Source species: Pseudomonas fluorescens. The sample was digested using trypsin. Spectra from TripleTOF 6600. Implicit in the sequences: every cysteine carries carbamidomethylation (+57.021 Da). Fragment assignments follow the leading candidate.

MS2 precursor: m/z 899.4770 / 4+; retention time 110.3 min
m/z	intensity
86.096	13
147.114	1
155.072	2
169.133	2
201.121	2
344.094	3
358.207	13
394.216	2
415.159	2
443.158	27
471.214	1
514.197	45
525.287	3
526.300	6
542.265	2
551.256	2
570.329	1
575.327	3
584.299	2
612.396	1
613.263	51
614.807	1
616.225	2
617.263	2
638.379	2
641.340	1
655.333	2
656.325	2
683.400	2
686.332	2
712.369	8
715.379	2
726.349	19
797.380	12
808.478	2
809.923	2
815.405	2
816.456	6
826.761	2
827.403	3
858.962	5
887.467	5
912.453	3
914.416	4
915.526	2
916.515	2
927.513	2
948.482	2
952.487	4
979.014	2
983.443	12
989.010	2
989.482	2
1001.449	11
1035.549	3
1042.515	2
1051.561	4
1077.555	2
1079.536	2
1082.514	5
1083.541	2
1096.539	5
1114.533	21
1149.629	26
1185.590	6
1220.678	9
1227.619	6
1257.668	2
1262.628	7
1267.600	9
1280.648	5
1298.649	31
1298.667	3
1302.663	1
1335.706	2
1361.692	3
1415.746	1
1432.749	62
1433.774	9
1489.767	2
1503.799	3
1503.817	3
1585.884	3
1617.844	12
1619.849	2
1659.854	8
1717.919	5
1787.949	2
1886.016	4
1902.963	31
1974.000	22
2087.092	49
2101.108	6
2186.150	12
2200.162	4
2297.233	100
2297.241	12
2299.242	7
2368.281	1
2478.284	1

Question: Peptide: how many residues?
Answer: Residues: 36.

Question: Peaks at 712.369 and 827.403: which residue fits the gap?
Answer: Taking the difference yields 115.034, in agreement with aspartate (D), residue mass 115.027.

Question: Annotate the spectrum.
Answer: immonium L/I at 86.096, y1+ at 147.114, y4+ at 358.207, y6+ at 526.300, b6+ at 616.225, y7+ at 712.369, y8+ at 827.403, b9+ at 914.416, b10-H2O+ at 983.443, b10+ at 1001.449, y10+ at 1077.555, b11-H2O+ at 1096.539, b11+ at 1114.533, b12+ at 1227.619, y12+ at 1262.628, b13-H2O+ at 1280.648, b13+ at 1298.667, y13+ at 1361.692, b29-NH3++ at 1433.774, y14+ at 1489.767, y16+ at 1659.854, y18+ at 1886.016, y21+ at 2101.108, y22+ at 2200.162, y23+ at 2297.241, y24+ at 2368.281

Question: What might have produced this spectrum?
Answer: DANADEGKISILAPVGSALLGLQVGQHIDWPAPGGK, probability 99%

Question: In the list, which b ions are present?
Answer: b6, b9, b10, b11, b12 and b13.